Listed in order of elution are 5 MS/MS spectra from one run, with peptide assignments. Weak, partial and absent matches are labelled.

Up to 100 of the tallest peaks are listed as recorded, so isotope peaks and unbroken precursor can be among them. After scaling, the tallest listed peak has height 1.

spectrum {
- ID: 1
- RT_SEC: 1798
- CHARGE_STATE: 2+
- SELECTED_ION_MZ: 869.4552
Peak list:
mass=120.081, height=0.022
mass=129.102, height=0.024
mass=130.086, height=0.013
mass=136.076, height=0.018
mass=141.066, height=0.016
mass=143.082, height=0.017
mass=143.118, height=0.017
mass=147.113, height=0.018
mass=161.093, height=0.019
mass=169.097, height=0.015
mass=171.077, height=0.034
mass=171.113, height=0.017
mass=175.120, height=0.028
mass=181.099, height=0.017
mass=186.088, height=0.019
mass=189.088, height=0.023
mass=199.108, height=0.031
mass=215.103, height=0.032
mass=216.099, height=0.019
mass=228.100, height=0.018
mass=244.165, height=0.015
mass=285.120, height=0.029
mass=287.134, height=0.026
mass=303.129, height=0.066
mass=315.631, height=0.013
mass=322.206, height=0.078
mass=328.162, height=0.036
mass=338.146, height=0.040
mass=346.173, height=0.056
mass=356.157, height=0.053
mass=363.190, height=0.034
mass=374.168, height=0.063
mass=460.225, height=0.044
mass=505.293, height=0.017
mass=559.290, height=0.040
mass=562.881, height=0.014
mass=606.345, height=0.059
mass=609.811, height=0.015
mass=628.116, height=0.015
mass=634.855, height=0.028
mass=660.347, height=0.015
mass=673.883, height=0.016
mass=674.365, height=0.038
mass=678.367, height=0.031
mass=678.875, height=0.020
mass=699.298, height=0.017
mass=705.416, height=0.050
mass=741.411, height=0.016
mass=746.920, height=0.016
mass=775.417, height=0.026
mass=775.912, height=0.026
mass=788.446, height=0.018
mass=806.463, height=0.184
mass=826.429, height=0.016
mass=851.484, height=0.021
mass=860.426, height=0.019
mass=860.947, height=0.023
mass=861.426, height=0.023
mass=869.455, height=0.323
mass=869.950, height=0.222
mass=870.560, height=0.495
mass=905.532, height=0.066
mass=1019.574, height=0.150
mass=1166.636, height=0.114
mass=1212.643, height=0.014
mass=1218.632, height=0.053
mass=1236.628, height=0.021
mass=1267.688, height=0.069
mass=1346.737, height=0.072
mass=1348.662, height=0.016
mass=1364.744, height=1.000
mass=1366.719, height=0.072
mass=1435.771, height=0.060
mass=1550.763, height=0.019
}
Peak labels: 147.11 y1 | 363.19 y3 | 505.29 y4 | 606.35 y5 | 705.42 y6 | 806.46 y7 | 905.53 y8 | 1019.57 y9 | 1166.64 y10 | 1267.69 y11 | 1364.74 y12 | 1435.77 y13 | 775.42 y15^2 | 189.09 b2 | 303.13 b4 | 374.17 b5 | 129.10 y1-18 | 130.09 y1-17 | 788.45 y7-18 | 1346.74 y12-18 | 674.37 y12-17^2 | 171.08 b2-18 | 228.10 b3-18 | 285.12 b4-18 | 356.16 b5-18 | 161.09 a2 | 346.17 a5 | 860.95 prec-17^2 | 869.46 prec^2 | 169.10 int. AP | 171.11 int. PT-28 | 181.10 int. PT-18 | 186.09 int. GGA | 199.11 int. PT | 216.10 int. TGG | 244.17 int. TK[Methyl] | 287.13 int. TGGA | 559.29 int. PTFNV | 120.08 imm F | 775.91 y15^2 isotope | 869.95 prec^2 isotope
Proposed peptide: STGGAPTFNVTVTK[Methyl]TDK
Estimated probability: 90%
Mods: methylation on K14; Intensity explained: 71%; Observed mass: 1736.896 Da

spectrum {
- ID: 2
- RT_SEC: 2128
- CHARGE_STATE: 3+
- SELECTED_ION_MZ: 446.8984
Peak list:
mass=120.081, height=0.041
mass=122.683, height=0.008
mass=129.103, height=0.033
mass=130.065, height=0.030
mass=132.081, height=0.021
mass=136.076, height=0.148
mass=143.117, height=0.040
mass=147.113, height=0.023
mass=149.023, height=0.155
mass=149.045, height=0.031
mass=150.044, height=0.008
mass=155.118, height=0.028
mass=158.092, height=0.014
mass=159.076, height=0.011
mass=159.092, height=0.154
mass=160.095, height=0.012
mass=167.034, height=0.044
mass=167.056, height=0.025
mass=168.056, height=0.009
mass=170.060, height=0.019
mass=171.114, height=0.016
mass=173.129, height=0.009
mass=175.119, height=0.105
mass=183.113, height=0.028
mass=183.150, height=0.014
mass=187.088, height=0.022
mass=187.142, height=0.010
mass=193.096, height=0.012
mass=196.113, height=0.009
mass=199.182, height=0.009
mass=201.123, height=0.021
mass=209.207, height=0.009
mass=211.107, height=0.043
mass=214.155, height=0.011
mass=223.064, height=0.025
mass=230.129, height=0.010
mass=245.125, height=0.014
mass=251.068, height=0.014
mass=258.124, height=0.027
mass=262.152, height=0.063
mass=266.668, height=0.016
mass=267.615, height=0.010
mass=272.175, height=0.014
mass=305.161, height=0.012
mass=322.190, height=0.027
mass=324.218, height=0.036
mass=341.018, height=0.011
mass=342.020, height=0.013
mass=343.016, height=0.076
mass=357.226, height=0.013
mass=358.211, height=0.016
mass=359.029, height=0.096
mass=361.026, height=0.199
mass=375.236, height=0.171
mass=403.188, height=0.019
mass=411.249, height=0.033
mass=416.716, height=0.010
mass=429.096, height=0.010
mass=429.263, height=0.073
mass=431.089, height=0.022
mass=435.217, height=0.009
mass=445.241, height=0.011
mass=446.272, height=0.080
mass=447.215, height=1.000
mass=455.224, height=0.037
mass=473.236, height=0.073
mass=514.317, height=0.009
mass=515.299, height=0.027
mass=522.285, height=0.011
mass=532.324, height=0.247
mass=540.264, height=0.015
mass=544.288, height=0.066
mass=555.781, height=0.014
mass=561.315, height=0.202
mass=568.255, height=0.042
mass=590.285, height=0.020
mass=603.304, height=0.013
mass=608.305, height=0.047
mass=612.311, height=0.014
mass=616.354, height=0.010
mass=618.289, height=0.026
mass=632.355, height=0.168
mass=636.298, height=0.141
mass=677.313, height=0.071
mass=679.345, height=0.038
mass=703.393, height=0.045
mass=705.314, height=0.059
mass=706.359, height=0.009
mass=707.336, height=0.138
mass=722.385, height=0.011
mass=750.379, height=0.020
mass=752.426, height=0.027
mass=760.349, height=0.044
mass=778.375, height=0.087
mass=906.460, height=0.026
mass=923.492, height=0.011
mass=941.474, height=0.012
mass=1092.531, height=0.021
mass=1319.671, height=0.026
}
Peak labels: 175.12 y1 | 262.15 y2 | 375.24 y3 | 561.32 y4 | 632.36 y5 | 703.39 y6 | 214.16 b2 | 473.24 b5 | 636.30 b6 | 707.34 b7 | 778.38 b8 | 158.09 y1-17 | 245.13 y2-17 | 357.23 y3-18 | 358.21 y3-17 | 544.29 y4-17 | 455.22 b5-18 | 618.29 b6-18 | 445.24 a5 | 608.31 a6 | 679.35 a7 | 750.38 a8 | 173.13 int. LS-28 | 183.11 int. LS-18 | 201.12 int. LS | 230.13 int. AW-28 | 258.12 int. AW | 136.08 imm Y | 159.09 imm W | 160.10 imm W isotope
Proposed peptide: K[Methyl]ADGSYAAWLSR
Estimated probability: 75%
Other contenders: KAD[Methyl]GSYAAWLSR (confidence 10%)
Observed mass: 1337.673 Da

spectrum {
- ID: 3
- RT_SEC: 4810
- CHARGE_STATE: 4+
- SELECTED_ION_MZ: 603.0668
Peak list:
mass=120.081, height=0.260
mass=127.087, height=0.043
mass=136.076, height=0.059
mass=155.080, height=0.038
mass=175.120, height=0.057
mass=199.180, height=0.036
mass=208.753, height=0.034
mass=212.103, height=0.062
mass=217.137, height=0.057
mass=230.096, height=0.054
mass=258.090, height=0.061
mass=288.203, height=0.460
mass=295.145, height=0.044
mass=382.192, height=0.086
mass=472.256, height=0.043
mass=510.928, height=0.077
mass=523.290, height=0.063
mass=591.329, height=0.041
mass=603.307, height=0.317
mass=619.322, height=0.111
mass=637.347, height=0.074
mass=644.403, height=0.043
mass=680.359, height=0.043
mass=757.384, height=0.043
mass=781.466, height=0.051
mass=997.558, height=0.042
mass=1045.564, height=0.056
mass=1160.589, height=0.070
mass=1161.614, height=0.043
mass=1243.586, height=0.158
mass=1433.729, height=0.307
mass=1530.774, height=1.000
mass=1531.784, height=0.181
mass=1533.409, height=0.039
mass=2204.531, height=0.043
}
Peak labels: 175.12 y1 | 288.20 y2 | 644.40 y5 | 781.47 y6 | 1045.56 y8 | 523.29 y8^2 | 1160.59 y9 | 637.35 y10^2 | 1433.73 y11 | 1530.77 y12 | 510.93 y12^3 | 155.08 b2 | 212.10 b3 | 472.26 b5 | 619.32 b6 | 757.38 y12-17^2 | 127.09 a2 | 591.33 a6 | 230.10 int. PC[Carbamidomethyl]-28 | 258.09 int. PC[Carbamidomethyl] | 295.15 int. FF | 120.08 imm F | 136.08 imm Y | 1531.78 y12 isotope
Proposed peptide: GPGLFFFLPC[Carbamidomethyl]LDTYHK[Methyl]VDLR
Estimated probability: 75%
Other contenders: GPGLFFFLPC[Carbamidomethyl]LDTYHKVD[Methyl]LR (confidence 15%)
Observed mass: 2408.238 Da

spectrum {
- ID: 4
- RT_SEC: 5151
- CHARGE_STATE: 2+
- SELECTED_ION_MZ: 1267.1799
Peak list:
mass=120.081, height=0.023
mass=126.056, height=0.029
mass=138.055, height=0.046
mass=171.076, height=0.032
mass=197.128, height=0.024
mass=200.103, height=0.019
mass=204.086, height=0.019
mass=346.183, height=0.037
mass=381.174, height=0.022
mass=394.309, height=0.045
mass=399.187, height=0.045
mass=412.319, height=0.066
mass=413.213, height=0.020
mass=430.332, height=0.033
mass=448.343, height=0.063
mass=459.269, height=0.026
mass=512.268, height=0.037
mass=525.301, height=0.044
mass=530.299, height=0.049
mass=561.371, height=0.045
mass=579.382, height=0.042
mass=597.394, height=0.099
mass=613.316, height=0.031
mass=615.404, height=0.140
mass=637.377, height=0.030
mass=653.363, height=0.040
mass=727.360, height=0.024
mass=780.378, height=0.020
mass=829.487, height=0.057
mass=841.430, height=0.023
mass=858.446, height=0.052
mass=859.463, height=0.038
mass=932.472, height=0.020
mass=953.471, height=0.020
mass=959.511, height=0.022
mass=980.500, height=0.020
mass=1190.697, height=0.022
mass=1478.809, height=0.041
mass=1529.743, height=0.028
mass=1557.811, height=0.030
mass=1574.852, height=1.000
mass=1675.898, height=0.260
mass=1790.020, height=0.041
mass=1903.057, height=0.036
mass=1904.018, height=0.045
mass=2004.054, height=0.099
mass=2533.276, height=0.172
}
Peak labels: 346.18 y3 | 459.27 y4 | 530.30 y5 | 829.49 y8 | 1190.70 y11 | 1574.85 y15 | 1675.90 y16 | 1903.06 y18 | 858.45 b8 | 959.51 b9 | 2004.05 b19 | 1557.81 y15-17 | 399.19 b4-18 | 512.27 b5-18 | 613.32 b6-18 | 727.36 b7-18 | 841.43 b8-17
Proposed peptide: N[Deamidated]SITLTNLTPGTEYVVSIVALNGR
Estimated probability: 75%
Other contenders: NSITLTN[Deamidated]LTPGTEYVVSIVALNGR (confidence 5%)
Observed mass: 2532.345 Da

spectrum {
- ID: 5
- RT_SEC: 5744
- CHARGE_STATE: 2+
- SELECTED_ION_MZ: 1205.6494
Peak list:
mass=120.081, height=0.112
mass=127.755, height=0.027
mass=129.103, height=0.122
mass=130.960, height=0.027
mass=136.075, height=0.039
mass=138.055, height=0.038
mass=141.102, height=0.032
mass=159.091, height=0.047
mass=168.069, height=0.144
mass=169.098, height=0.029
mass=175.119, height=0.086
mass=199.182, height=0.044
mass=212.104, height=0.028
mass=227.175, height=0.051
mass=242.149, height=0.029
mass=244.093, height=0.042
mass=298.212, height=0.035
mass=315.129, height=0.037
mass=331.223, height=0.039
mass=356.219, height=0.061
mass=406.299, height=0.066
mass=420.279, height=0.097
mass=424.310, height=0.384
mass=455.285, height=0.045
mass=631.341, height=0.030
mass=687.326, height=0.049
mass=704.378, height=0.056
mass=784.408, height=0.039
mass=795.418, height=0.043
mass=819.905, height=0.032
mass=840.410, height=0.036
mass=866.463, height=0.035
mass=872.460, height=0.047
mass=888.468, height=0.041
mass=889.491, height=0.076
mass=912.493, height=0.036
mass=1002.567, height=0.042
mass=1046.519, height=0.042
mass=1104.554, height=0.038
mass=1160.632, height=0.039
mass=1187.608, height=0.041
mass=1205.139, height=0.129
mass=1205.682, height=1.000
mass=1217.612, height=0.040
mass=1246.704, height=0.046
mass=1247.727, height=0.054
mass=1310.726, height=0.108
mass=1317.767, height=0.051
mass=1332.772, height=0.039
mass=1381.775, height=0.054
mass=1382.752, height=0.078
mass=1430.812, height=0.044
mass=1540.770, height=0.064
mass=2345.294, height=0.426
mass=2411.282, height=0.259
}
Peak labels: 175.12 y1 | 1310.73 y11 | 1381.78 y12 | 227.18 b2 | 356.22 b3 | 455.29 b4 | 784.41 b7 | 1317.77 y12-64 | 199.18 a2
Proposed peptide: LLEVVDDMLAHDIAQLM[Oxidation]VLVR picked at isotope +1
Estimated probability: 85%
Mods: oxidation on M17; Intensity explained: 11%; Observed mass: 2409.284 Da (M+1 peak)

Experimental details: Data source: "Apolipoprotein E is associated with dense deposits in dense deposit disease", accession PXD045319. The sample derives from Homo sapiens. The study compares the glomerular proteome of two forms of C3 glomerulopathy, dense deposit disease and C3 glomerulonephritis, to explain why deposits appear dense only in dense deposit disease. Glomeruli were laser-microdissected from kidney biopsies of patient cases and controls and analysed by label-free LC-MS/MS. The sample: material: laser-microdissected glomeruli (FFPE kidney biopsy). Protease: trypsin.